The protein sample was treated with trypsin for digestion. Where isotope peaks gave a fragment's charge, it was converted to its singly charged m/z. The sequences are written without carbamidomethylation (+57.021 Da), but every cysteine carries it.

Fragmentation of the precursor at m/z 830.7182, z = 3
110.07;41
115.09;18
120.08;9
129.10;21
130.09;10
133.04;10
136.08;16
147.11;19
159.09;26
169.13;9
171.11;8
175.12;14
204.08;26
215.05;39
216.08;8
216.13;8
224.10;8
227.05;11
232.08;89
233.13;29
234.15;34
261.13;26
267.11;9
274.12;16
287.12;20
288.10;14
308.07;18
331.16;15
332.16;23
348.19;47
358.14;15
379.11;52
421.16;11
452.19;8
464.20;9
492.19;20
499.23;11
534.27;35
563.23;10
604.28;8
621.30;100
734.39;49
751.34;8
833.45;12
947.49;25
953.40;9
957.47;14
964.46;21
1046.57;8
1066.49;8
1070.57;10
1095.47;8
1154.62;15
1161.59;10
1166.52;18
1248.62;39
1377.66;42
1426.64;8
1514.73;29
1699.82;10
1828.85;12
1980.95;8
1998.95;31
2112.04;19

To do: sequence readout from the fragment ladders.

For the precursor at m/z 830.7182 in charge state 3+, the neutral mass is 2489.133 Da.

Take water plus a proton (19.018) as the start and read the y series from the C-terminus:
y1 147.11: +128.09 = K
y2 234.15: +87.04 = S
y3 348.19: +114.04 = N
y4 534.27: +186.08 = W
y5 621.30: +87.03 = S
y6 734.39: +113.09 = L/I
y7 833.45: +99.06 = V
y8 947.49: +114.04 = N
y9 1046.57: +99.08 = V
y10 1161.59: +115.02 = D
y11 1248.62: +87.03 = S
y12 1377.66: +129.04 = E
y13 1514.73: +137.07 = H
y15 1699.82: +185.09 = maybe A + N, or G + Q; order not shown
y16 1828.85: +129.03 = E
y18 1998.95: +170.10 = maybe A + V, or G + L/I; order not shown
y19 2112.04: +113.09 = L/I
What remains between the final y ion and the whole peptide (MH+)? 378.10 = a gap that this step does not resolve

b ladder as read from the N-terminus, with a proton (1.007) as the base:
b2 232.08: +231.07 = maybe A + C(+57.02); order not shown
b3 379.11: +147.03 = M(+15.99)
b4 492.19: +113.08 = L/I
b5 563.23: +71.04 = A

Joining the ladders at b 563.23 and y 1828.85: 99.07 = V

From these steps alone: [231.07]M(+15.99)LAVE[185.09]HESDVNVLSWNSK. Each L may be isoleucine.

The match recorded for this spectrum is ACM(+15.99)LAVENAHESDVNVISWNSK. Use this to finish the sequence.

231.07: AC(+57.02), 231.068 by calculation
185.09: NA, 185.080 by calculation
The peptide's calculated mass is 2489.132 Da.

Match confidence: 99%
Identified fragments: 147.11 [y1], 234.15 [y2], 348.19 [y3], 534.27 [y4], 621.30 [y5], 734.39 [y6], 833.45 [y7], 947.49 [y8], 1046.57 [y9], 1161.59 [y10], 1248.62 [y11], 1377.66 [y12], 1514.73 [y13], 1699.82 [y15], 1828.85 [y16], 964.46 [y17 2+], 1998.95 [y18], 2112.04 [y19], 232.08 [b2], 379.11 [b3], 492.19 [b4], 563.23 [b5], 129.10 [y1-H2O], 130.09 [y1-NH3], 216.13 [y2-H2O], 331.16 [y3-NH3], 604.28 [y5-NH3], 1980.95 [y18-H2O], 499.23 [b5-CH4SO], 1095.47 [b10-H2O], 204.08 [a2], 464.20 [a4], 171.11 [AV internal], 233.13 [M(+15.99)L-CO internal], 261.13 [M(+15.99)L internal], 267.11 [HE internal], 274.12 [SW internal], 308.07 [CM(+15.99) internal], 332.16 [M(+15.99)LA internal], 421.16 [CM(+15.99)L internal], 452.19 [ENAH internal], 110.07 [imm. H], 133.04 [imm. C(cam)], 159.09 [imm. W]